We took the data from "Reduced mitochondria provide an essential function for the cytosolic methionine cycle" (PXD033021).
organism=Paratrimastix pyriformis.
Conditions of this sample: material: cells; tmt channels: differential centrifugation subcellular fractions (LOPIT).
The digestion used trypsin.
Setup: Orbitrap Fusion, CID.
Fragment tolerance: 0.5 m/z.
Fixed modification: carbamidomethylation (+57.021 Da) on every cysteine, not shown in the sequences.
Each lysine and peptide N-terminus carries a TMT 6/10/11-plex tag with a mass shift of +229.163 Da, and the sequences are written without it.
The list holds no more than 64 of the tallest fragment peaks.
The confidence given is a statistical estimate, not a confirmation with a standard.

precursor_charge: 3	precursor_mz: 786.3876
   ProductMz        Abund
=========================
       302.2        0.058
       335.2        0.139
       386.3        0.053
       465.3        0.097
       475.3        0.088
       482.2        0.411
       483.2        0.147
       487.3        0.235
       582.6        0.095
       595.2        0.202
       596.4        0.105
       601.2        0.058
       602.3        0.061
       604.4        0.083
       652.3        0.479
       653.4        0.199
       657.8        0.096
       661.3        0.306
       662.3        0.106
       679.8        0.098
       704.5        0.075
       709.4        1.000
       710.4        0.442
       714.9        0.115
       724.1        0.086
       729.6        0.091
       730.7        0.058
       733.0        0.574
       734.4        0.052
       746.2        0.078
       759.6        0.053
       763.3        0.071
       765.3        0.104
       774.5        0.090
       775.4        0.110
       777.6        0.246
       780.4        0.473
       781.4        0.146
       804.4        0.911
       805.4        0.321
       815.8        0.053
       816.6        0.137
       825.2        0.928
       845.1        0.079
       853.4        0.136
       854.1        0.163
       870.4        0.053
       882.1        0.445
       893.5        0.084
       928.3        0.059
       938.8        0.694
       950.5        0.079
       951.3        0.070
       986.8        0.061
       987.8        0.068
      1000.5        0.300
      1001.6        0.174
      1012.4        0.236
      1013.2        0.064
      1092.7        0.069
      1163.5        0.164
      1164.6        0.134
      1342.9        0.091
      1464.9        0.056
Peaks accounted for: 335.2 [y(2)], 465.3 [y(3)-NH3], 482.2 [y(3)], 483.2 [y(3) 13C], 487.3 [b(2)], 595.2 [y(4)], 596.4 [y(4) 13C], 652.3 [y(5)], 653.4 [y(5) 13C], 679.8 [y(12)++], 704.5 [b(10)++], 709.4 [y(6)], 710.4 [y(6) 13C], 724.1 [b(11)-H2O++], 733.0 [b(11)++], 763.3 [y(7)-NH3], 777.6 [y(14)++], 780.4 [y(7)], 781.4 [y(7) 13C], 804.4 [b(5)], 805.4 [b(5) 13C], 825.2 [b(13)++], 853.4 [b(14)++], 882.1 [b(15)++], 893.5 [y(8)], 938.8 [b(16)++], 950.5 [y(9)], 1000.5 [b(7) or y(18)++], 1012.4 [b(17)++], 1163.5 [b(8)], 1164.6 [b(8) 13C]
Proposed sequence: QEPGYPVYDEGLAGGLFCR
Probability correct: 99%
Modified residues: only the fixed ones | Chemical formula: C103[13C]4H158N25[15N]O32S | Calculated mass: 2356.1361 Da | Share of listed intensity explained: 77% | Protein match: Alpha-glucosidase 2 (PAPYR_2703, A0ABQ8UNW1) | Order taken from the database: Q1-E2, P3-Y5, P6-V7, D9-E10, C18-R19